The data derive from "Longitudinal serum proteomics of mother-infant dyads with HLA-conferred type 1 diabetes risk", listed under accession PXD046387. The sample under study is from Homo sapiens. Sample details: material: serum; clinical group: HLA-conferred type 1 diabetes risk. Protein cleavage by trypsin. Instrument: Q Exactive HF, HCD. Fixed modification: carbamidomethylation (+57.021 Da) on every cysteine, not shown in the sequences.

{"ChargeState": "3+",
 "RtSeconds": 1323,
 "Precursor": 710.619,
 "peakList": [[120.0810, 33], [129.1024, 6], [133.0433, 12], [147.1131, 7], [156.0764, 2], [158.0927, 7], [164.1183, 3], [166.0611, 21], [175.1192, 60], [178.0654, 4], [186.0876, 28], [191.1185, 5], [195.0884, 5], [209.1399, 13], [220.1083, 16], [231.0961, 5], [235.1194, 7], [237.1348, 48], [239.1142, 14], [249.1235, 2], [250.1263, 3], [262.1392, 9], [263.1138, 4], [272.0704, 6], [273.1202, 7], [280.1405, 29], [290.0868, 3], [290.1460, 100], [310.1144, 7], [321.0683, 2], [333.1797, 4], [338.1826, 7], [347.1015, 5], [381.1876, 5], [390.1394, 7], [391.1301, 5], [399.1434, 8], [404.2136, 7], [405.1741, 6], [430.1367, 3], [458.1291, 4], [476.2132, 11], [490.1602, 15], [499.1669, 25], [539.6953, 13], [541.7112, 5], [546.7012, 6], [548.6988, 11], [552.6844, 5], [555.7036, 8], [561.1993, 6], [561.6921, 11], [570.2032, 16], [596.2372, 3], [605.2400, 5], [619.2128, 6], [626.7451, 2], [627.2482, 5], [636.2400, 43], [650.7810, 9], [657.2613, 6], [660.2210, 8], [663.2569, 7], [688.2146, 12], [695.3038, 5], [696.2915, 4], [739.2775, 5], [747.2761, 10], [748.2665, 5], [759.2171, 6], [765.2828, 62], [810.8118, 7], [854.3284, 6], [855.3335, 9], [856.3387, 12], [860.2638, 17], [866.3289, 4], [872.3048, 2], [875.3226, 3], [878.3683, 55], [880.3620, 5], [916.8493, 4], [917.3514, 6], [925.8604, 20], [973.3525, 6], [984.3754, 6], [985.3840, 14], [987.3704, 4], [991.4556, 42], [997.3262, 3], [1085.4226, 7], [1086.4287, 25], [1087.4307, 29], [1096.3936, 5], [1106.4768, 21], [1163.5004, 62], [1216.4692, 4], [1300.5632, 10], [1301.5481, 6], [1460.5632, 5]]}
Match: [Carbamyl]-VHTECCHGDLLECADDR (high)
Elemental formula: C82H128N28O33S3
Calculated mass: 2128.8361 Da
Matched intensity: 55%
Bonds covered: 15 of 16
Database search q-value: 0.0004
Measured neutral mass: 2128.835 Da
Matched peaks: [(175.12, "y1"), (290.15, "y2"), (405.17, "y3"), (476.21, "y4"), (636.24, "y5"), (765.28, "y6"), (878.37, "y7"), (991.46, "y8"), (1106.48, "y9"), (1163.50, "y10"), (1300.56, "y11"), (650.78, "y11²⁺"), (810.81, "y13²⁺"), (925.86, "y15²⁺"), (663.26, "y16³⁺"), (280.14, "b2"), (381.19, "b3"), (570.20, "b9²⁺"), (626.75, "b10²⁺"), (158.09, "y1-NH3"), (273.12, "y2-NH3"), (619.21, "y5-NH3"), (310.11, "y5-NH3²⁺"), (747.28, "y6-H2O"), (866.33, "y14-H2O²⁺"), (916.85, "y15-H2O²⁺"), (917.35, "y15-NH3²⁺"), (985.38, "y16-H2O²⁺"), (561.20, "b9-H2O²⁺"), (854.33, "b14-H2O²⁺"), (195.09, "HG internal"), (231.10, "TE internal"), (239.11, "HT internal"), (321.07, "CC internal"), (347.10, "CAD internal"), (391.13, "TEC internal"), (458.13, "CCH internal"), (133.04, "Imm-C(cam)")]